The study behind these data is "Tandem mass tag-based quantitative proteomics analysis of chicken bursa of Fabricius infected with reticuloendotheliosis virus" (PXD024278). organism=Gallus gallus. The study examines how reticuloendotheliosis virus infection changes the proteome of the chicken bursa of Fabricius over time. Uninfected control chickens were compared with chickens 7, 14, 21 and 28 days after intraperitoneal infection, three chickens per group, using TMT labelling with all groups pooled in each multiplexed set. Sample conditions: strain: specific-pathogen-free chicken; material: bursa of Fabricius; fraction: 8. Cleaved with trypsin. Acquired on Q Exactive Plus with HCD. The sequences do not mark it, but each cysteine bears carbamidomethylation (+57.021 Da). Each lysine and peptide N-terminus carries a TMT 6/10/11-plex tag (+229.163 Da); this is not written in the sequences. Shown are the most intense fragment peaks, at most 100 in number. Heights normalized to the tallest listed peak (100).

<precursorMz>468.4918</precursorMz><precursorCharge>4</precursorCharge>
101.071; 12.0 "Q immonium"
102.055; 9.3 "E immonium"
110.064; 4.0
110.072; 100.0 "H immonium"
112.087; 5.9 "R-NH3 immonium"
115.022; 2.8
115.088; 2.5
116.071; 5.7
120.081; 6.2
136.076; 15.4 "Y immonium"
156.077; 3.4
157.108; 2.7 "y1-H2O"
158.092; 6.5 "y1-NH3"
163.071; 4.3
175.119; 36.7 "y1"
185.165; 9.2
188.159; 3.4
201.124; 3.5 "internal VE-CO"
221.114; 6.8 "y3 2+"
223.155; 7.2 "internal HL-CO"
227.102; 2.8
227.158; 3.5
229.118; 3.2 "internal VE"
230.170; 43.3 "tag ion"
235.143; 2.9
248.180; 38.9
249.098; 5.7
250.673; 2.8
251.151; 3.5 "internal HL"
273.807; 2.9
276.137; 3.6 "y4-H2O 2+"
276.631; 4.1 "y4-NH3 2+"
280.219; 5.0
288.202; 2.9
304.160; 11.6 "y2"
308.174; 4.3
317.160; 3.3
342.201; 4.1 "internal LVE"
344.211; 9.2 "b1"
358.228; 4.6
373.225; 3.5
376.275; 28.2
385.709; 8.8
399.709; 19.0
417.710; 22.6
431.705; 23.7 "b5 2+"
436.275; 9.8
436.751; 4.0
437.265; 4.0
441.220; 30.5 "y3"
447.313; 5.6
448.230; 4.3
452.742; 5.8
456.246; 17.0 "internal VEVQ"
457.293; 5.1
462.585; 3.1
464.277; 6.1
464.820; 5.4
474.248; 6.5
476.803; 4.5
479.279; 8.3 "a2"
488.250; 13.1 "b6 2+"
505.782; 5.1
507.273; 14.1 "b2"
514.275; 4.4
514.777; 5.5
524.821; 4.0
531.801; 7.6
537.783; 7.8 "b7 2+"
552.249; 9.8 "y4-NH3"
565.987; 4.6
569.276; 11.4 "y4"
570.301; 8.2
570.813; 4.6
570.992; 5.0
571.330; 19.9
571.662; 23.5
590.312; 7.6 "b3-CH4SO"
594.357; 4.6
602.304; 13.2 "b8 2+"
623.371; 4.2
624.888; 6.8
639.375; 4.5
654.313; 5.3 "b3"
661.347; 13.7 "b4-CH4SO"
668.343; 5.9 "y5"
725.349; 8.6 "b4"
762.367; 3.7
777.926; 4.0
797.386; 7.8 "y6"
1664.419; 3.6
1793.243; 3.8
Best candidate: NYM(ox)AHLVEVQHER (very high, 99%)
Modified residues: oxidation on M3; Formula: C78[13C]4H128N23[15N]O24S; Precursor error: +1.2 ppm; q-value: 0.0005; Source protein: Integrator complex subunit 1 (INTS1, A0A8V0Z496); Taxon: Gallus gallus; Stretches of unproven order: none